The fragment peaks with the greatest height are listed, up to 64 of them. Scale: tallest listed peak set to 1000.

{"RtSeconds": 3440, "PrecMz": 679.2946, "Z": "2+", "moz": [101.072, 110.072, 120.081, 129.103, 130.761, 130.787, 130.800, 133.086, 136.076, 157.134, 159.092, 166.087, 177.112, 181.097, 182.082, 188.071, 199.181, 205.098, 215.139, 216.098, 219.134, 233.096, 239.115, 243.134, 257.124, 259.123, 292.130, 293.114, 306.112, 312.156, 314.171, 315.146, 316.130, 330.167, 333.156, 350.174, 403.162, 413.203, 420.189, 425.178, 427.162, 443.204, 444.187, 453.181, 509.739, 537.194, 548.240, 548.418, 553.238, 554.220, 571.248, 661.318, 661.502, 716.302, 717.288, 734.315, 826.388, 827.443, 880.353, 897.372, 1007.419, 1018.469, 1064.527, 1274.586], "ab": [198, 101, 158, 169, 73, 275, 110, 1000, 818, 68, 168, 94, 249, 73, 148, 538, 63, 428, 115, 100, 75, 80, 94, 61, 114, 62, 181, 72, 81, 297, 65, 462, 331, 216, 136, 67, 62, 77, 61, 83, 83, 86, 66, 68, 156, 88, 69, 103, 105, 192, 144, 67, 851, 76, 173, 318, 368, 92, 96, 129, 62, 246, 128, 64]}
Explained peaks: 205.10 = y1; 333.16 = y2; 571.25 = b5; 734.32 = b6; 897.37 = b7; 315.15 = y2-H2O; 316.13 = y2-NH3; 443.20 = y3-H2O; 444.19 = y3-NH3; 425.18 = b4-NH3; 553.24 = b5-H2O; 554.22 = b5-NH3; 716.30 = b6-H2O; 717.29 = b6-NH3; 880.35 = b7-NH3; 1007.42 = b8-H2O; 101.07 = a1; 420.19 = internal-YQQ; 136.08 = immonium Y; 159.09 = immonium W
Plausible peptides: {"QANQEYYQQW": "99%"}
Elemental formula: C61H80N16O20 | Monoisotopic mass: 1356.5735 Da | Backbone bonds with an ion: 5 of 9 | Protein match: Period circadian protein homolog 1 (PER1, O15534) | Protein positions: 176-185

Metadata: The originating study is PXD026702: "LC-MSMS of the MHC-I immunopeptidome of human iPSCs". Biological source: Homo sapiens. Recorded for this sample: strain: Fibro-iPSC; material: cells; treatment: interferon gamma; dose: 40 ng/mL; time: 72 hours; extract: MHC class I immunoprecipitation (W6/32). No enzymatic digestion preceded the measurement of these peptides. Mass spectrometer used: Q Exactive HF.